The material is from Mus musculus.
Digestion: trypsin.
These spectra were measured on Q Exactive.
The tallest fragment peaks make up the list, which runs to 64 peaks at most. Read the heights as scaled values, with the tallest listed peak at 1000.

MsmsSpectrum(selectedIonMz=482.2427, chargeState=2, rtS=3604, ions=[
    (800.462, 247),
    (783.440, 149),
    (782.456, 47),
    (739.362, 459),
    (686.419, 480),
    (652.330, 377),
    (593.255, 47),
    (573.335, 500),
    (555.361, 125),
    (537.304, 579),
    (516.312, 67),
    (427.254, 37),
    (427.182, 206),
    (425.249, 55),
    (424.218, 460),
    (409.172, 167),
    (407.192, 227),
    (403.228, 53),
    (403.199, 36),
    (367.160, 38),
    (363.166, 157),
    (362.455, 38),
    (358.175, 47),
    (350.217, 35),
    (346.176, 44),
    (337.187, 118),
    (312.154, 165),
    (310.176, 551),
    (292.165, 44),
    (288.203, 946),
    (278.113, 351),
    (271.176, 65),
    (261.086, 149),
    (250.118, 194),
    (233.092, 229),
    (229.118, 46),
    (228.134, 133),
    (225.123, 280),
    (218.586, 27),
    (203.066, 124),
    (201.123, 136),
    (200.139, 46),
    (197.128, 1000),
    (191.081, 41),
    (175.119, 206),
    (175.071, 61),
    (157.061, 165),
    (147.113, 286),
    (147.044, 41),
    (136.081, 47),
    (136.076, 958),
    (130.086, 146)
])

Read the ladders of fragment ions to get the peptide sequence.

Taking the precursor at m/z 482.2427 with its charge of 2+, we get a neutral mass of 962.471 Da.

In the y series, reading runs from the C-terminus and begins at water plus a proton (19.018):
y1 147.113: +128.095 = K
y2 310.176: +163.063 = Y
y3 424.218: +114.042 = N
y4 537.304: +113.086 = L/I
y5 652.330: +115.026 = D
y6 739.362: +87.032 = S
MH+ - last y ion: 224.12 = a stretch of undetermined residues

The b ions, taken from the N-terminus, build up from a proton (1.007):
b 225.123: +224.116 = a stretch of undetermined residues
b 312.154: +87.031 = S
b 427.182: +115.028 = D

Result: (224.116 Da)SDLNYK, incomplete where a mass is shown. Mass does not tell L from I, so L stands for either.

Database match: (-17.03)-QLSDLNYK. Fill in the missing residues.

224.116: (-17.03)-QL, 224.116 by calculation
Calculated mass 962.471 Da; observed 962.471 Da.

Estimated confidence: very strong, 99%
Peak labels:
- y1-NH3, 130.086
- immonium Y, 136.076
- y1, 147.113
- internal-SD-CO, 175.071
- a2, 197.128
- internal-LN-CO, 200.139
- internal-LS, 201.123
- internal-SD, 203.066
- b2, 225.123
- internal-LN, 228.134
- internal-DL, 229.118
- internal-NY-CO, 250.118
- internal-NY, 278.113
- y2-H2O, 292.165
- y2, 310.176
- b3, 312.154
- y3-NH3, 407.192
- b4-H2O, 409.172
- y3, 424.218
- b4, 427.182
- y4, 537.304
- y5, 652.330
- y6, 739.362